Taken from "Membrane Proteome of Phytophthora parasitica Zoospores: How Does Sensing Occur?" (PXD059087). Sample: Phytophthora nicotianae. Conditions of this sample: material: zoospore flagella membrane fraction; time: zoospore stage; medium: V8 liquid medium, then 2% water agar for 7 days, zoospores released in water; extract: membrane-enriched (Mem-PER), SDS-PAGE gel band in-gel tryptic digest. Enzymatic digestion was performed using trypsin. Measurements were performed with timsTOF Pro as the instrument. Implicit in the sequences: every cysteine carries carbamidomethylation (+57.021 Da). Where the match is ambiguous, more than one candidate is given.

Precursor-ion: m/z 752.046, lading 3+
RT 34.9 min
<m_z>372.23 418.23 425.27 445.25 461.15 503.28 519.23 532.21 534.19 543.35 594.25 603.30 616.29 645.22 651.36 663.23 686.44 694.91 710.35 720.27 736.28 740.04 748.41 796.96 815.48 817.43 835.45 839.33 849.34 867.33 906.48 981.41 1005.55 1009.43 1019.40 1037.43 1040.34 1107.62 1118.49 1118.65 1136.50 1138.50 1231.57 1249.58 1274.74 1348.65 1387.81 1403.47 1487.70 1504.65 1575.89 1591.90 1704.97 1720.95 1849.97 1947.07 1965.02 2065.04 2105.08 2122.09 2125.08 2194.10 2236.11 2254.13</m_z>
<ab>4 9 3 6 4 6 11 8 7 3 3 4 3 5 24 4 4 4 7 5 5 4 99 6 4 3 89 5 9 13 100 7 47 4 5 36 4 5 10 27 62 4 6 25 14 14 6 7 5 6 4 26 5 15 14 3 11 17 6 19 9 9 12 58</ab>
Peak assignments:
  425.27 y3
  651.36 y5
  748.41 y6
  835.45 y7
  418.23 y7++
  906.48 y8
  1005.55 y9
  503.28 y9++
  1118.65 y10
  1274.74 y12
  1387.81 y13
  1591.90 y15
  1720.95 y16
  1849.97 y17
  1965.02 y18
  534.19 b5
  663.23 b6
  867.33 b8
  1037.43 b10
  1136.50 b11
  1249.58 b12
  1348.65 b13
  817.43 y7-H2O
  2105.08 y20-H2O
  645.22 b6-H2O
  1019.40 b10-H2O
  1118.49 b11-H2O
  1231.57 b12-H2O
  839.33 a8
  2254.13 precursor
Leading candidate: MGTDEEGFIGVLVASPPEHLR
Chance of being right: 0.99
Monoisotopic mass: 2253.1100 Da | Share of listed intensity explained: 78% | Bonds covered: 14 of 20 | Measured neutral mass: 2253.116 Da | Stretches of unproven order: M1-T3, G7-F8, P17-E18, H19-R21